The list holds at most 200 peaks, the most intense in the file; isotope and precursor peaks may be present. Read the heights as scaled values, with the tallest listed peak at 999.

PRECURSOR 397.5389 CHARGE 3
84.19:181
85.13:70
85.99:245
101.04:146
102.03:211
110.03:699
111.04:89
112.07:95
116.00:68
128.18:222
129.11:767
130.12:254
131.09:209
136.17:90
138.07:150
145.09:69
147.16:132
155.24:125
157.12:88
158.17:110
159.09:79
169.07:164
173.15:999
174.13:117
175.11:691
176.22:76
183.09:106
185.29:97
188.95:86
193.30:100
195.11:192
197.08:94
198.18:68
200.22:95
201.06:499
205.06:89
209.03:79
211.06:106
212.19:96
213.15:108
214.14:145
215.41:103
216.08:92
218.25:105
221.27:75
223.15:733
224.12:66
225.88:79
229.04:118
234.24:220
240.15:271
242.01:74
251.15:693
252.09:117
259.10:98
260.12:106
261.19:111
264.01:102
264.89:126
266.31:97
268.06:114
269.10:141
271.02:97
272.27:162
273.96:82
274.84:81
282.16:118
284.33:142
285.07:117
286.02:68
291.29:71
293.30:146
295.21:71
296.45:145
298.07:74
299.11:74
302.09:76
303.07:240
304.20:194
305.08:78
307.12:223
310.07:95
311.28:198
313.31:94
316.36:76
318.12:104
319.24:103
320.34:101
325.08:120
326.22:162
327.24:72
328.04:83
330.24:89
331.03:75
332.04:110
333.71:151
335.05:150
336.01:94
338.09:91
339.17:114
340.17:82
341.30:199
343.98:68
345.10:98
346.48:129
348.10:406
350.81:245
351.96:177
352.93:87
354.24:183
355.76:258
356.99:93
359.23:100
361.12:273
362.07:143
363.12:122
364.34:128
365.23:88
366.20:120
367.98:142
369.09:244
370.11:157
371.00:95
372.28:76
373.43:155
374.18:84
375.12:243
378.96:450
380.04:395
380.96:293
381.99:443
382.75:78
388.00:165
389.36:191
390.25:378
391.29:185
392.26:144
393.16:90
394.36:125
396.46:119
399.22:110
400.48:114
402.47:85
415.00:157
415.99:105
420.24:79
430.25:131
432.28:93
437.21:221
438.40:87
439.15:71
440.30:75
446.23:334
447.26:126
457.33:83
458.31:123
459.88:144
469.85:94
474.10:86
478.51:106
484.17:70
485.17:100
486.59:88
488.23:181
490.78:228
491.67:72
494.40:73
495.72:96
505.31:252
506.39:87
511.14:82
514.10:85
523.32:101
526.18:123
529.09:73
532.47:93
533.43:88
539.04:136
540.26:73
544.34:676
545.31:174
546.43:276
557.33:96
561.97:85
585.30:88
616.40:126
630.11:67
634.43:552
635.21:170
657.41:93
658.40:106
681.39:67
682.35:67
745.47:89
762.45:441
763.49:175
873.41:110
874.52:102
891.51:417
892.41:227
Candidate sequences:
  VTVEKEDSQR	99%
Modifications: none | Formula: C48H83N15O20 | Bonds covered: 8 of 9 | Residues the ladder does not order: S8-Q9
Peaks accounted for: 173.15 (a2), 175.11 (y1), 634.43 (y5), 201.06 (b2), 381.99 (y6++), 762.45 (y6), 891.51 (y7), 390.25 (y3), 446.23 (y7++), 546.43 (y9++), 505.31 (y4), 892.41 (y7 isotope), 763.49 (y6 isotope), 272.27 (a3), 557.33 (b5), 506.39 (y4 isotope), 372.28 (y3-H2O), 343.98 (b6++)

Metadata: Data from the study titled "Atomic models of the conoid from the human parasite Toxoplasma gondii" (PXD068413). Organism(s): Toxoplasma gondii. Proteins were digested with trypsin. The instrument in this experiment was Orbitrap Eclipse. Low-resolution MS/MS; allow 0.5 m/z on fragment masses.